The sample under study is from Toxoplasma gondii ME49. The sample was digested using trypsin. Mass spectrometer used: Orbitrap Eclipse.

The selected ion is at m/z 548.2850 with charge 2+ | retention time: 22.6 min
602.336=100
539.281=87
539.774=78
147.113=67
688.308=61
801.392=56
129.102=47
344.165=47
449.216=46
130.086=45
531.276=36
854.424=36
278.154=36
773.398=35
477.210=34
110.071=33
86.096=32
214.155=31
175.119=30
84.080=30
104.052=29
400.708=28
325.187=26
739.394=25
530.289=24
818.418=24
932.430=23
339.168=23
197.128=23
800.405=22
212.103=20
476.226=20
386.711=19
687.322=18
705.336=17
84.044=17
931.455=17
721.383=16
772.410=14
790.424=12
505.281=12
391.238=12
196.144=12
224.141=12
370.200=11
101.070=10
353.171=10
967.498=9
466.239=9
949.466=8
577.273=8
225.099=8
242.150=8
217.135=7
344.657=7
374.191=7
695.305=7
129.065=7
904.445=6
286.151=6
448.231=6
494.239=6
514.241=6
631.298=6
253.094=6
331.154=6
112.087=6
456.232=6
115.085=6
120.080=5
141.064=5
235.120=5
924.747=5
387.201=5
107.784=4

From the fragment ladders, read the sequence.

The precursor ion at m/z 548.2850 carries charge 2+, so its neutral mass is 1094.555 Da.

y series, read from the C-terminus, starting from water plus a proton (19.018):
y1 147.113: +128.095 = K
y2 278.154: +131.041 = M
y3 391.238: +113.084 = L/I
y4 505.281: +114.043 = N
y5 602.336: +97.055 = P
y6 739.394: +137.058 = H
y7 854.424: +115.030 = D
y8 967.498: +113.074 = L/I
The whole peptide (MH+) lies 128.06 above the last y ion, matching Q

b ladder as read from the N-terminus, with a proton (1.007) as the base:
b2 242.150: +241.143 = a gap that could be L/I + Q
b4 494.239: +252.089 = a gap that could be D + H
b6 705.336: +211.097 = a gap that could be N + P
b7 818.418: +113.082 = L/I
b8 949.466: +131.048 = M
Beyond the last b ion, up to the whole peptide (MH+, less water): 128.09 = K

Spectrum assigned to QLDHPNIMK (calc. 1094.554 Da). Telling L from I takes more than these masses.

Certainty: 0.99
Fragment annotation:
84.044,imm. Q-NH3
84.080,imm. K-NH3
86.096,imm. L/I
101.070,a1
104.052,imm. M
110.071,imm. H
129.102,y1-H2O
130.086,y1-NH3
147.113,y1
212.103,int PN
214.155,a2
224.141,b2-H2O
225.099,int DH-CO
235.120,int HP
242.150,b2
253.094,int DH
278.154,y2
325.187,int PNI
339.168,b3-H2O
344.165,b6-H2O++
344.657,b6-NH3++
353.171,b6++
370.200,y6++
391.238,y3
400.708,b7-H2O++
456.232,int PNIM
466.239,a4
476.226,b4-H2O
477.210,b4-NH3
494.239,b4
505.281,y4
539.281,parent-H2O++
539.774,parent-NH3++
602.336,y5
687.322,b6-H2O
688.308,b6-NH3
705.336,b6
739.394,y6
790.424,a7
800.405,b7-H2O
801.392,b7-NH3
818.418,b7
854.424,y7
931.455,b8-H2O
932.430,b8-NH3
949.466,b8
967.498,y8